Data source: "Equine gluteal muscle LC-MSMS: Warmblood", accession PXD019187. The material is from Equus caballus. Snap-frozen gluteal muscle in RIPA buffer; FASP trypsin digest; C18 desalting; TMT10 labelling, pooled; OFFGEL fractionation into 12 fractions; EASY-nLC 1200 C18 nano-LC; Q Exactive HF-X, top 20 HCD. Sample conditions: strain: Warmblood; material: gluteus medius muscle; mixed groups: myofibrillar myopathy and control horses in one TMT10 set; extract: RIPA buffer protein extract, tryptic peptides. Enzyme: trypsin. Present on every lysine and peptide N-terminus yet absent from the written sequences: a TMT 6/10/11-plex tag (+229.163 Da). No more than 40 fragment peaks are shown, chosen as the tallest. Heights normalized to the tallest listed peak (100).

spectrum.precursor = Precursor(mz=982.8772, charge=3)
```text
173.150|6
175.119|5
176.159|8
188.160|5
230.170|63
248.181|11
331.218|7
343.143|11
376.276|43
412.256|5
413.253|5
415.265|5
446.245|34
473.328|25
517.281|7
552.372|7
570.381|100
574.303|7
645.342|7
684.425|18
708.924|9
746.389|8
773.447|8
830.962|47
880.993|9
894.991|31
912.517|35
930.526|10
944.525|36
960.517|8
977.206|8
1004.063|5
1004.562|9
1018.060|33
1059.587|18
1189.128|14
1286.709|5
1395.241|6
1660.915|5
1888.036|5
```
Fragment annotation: y1 376.276, y2 473.328, y3 570.381, y4 684.425, y6 912.517, y9 1286.709, b1 331.218, b2 446.245, b3 517.281, b4 574.303, b5 645.342, b6 746.389, b8 960.517, b9 1059.587, b10(2+) 708.924, b11(2+) 773.447, b12 1660.915, b12(2+) 830.962, b13(2+) 894.991, b14 1888.036, b14(2+) 944.525, b15(2+) 1018.060, b18(2+) 1189.128, y3-18 552.372, precursor-17(3+) 977.206, internal PMN 343.143, cleaved tag 230.170
Peptide matches:
* TDAGATLTVKEDQVFPMNPPK (almost certain)
Molecular formula: C123[13C]12H219N28[15N]3O39S; Matched intensity: 87%; Order taken from the database: L7-T8, P16-M17